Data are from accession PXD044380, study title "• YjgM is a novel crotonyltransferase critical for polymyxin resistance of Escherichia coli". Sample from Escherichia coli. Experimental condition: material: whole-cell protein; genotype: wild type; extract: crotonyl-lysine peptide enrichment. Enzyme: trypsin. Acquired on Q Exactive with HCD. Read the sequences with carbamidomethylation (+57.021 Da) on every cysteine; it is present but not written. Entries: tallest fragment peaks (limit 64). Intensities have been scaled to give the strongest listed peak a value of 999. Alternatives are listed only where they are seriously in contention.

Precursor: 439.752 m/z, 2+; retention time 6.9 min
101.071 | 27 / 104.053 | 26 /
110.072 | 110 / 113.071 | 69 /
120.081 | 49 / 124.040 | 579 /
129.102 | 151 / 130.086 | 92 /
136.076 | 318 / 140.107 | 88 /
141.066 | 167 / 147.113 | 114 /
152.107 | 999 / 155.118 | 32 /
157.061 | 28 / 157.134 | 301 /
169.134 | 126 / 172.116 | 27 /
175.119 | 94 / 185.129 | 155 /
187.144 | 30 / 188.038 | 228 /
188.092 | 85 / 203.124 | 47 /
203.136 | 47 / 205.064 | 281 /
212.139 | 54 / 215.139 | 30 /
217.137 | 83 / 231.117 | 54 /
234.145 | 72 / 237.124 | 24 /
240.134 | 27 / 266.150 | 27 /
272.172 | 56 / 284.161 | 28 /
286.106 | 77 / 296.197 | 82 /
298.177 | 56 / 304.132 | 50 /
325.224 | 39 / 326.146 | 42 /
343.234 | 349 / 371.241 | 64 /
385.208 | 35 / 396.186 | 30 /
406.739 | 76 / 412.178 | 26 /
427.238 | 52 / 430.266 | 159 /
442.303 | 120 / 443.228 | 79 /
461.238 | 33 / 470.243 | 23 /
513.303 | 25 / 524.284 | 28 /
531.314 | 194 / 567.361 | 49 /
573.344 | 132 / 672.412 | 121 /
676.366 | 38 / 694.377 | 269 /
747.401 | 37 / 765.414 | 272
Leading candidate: IAYTK(+68.03)SK - 90%
Modified residues: crotonylation on K5 | Elemental formula: C41H67N9O12 | Theoretical neutral mass: 877.4909 Da | Intensity explained: 32% | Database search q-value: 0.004 | Observed mass: 877.489 Da
Fragment assignments: 129.102: y1-H2O+ | 130.086: y1-NH3+ | 136.076: Imm-Y | 147.113: y1+ | 157.134: a2+ | 185.129: b2+ | 234.145: y2+ | 385.208: int. TK(+68.03)S | 430.266: y3+ | 443.228: int. YTK(+68.03)-H2O | 461.238: int. YTK(+68.03) | 513.303: y4-H2O+ | 531.314: y4+ | 676.366: y5-H2O+ | 694.377: y5+ | 747.401: y6-H2O+ | 765.414: y6+